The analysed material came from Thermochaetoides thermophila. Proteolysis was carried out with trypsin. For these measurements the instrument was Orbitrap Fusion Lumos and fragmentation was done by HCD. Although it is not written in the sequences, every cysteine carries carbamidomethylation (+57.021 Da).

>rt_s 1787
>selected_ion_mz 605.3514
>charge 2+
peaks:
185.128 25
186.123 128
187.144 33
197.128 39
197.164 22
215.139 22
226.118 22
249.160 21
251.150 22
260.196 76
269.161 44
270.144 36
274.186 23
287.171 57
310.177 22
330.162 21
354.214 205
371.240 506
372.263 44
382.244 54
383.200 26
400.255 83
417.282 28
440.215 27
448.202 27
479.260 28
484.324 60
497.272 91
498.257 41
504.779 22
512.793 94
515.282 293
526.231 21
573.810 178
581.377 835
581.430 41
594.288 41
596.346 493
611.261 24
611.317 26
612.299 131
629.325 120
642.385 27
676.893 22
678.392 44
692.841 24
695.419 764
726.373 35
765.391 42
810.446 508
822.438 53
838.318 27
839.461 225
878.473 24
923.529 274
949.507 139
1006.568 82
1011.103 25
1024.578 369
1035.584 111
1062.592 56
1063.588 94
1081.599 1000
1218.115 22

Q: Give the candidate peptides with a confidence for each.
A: KGTLDNPIPVR [99%]

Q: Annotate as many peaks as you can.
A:
186.123: b2
187.144: TL-CO internal
197.128: PV internal
215.139: TL internal
269.161: b3-H2O
270.144: b3-NH3
274.186: y2
287.171: b3
354.214: y3-NH3
371.240: y3
372.263: a4
382.244: b4-H2O
400.255: b4
440.215: LDNP internal
484.324: y4
497.272: b5-H2O
498.257: b5-NH3
512.793: y9²⁺
515.282: b5
581.377: y5
596.346: parent-H2O²⁺
611.317: b6-H2O
612.299: b6-NH3
629.325: b6
678.392: y6-NH3
695.419: y6
726.373: b7
810.446: y7
822.438: b8-NH3
839.461: b8
923.529: y8
1006.568: y9-H2O
1024.578: y9
1035.584: b10
1063.588: y10-H2O
1081.599: y10

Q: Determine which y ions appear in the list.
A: y2, y3, y4, y5, y6, y7, y8, y9 and y10.

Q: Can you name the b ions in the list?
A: b2, b3, b4, b5, b6, b7, b8 and b10.